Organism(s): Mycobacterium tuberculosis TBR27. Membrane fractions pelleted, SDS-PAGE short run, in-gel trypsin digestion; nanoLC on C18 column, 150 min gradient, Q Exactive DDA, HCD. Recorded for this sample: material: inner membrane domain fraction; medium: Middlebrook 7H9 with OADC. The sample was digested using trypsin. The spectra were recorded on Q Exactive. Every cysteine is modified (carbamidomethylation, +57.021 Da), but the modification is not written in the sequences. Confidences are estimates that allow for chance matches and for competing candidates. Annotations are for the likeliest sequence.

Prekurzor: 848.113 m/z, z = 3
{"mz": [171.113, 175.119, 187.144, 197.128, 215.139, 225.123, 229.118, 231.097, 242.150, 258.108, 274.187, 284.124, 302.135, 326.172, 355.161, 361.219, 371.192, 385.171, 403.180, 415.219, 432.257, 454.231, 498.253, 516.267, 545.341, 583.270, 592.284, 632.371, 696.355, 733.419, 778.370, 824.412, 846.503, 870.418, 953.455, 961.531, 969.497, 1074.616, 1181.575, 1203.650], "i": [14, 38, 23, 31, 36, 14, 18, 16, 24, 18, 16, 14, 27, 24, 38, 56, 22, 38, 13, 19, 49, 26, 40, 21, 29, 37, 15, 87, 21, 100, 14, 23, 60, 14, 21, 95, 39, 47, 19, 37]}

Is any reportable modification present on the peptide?
Negative.

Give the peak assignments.
y(1) at 175.12 | y(2) at 274.19 | y(3) at 361.22 | y(4) at 432.26 | y(5) at 545.34 | y(6) at 632.37 | y(7) at 733.42 | y(8) at 846.50 | y(9) at 961.53 | y(10) at 1074.62 | y(11) at 1203.65 | b(2) at 215.14 | b(4) at 415.22 | b(5) at 516.27 | b(9) at 870.42 | b(10) at 969.50 | b(2)-H2O at 197.13 | b(3)-H2O at 326.17 | b(5)-H2O at 498.25 | a(2) at 187.14 | int. EV at 229.12 | int. TE at 231.10 | int. LQ at 242.15 | int. QE at 258.11 | int. TEA-H2O at 284.12 | int. TEA at 302.14 | int. PGAE at 355.16 | int. ELQ at 371.19 | int. TEAT at 403.18 | int. PGAEV at 454.23 | int. PGAEVE at 583.27

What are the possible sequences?
ITEATPGAEVELQELDLTSLASVR (prob. 99%)

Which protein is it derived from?
SDR family NAD(P)-dependent oxidoreductase (J8J21_10830, A0ABD4PZ30), residues 58 to 81; number of other genes with the same peptide: 2.

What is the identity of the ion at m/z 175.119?
The peak at m/z 175.119 is the ion y(1), which here means the last residue (R), charge 1+.